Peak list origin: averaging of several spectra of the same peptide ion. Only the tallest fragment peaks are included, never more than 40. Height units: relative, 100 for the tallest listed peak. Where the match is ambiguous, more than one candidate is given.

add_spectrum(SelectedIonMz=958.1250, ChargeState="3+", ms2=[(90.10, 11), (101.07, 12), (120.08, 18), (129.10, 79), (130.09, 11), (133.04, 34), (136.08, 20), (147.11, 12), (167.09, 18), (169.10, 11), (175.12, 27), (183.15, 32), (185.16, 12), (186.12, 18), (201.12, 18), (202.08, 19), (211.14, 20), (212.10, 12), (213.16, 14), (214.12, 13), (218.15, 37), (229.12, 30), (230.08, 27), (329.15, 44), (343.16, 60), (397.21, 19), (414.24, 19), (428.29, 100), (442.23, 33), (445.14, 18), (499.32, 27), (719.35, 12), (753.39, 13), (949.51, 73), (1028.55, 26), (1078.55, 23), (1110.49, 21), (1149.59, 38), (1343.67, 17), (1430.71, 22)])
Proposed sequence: ANFDKYAGQDIVSNASCTTNC[+57.0215]LAPLAK
Conf.: about even, 60%
Peak assignments: imm Q (101.07), imm F (120.08), y_1-H2O (129.10), y_1-NH3 (130.09), imm C(cam) (133.04), imm Y (136.08), y_1 (147.11), y_2-NH3 (201.12), y_2 (218.15), internal IVSN (414.24), y_4 (428.29), y_5 (499.32), b_10 (1110.49)

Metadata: Sample source (organism): Escherichia coli. The peptide ions were fragmented by HCD.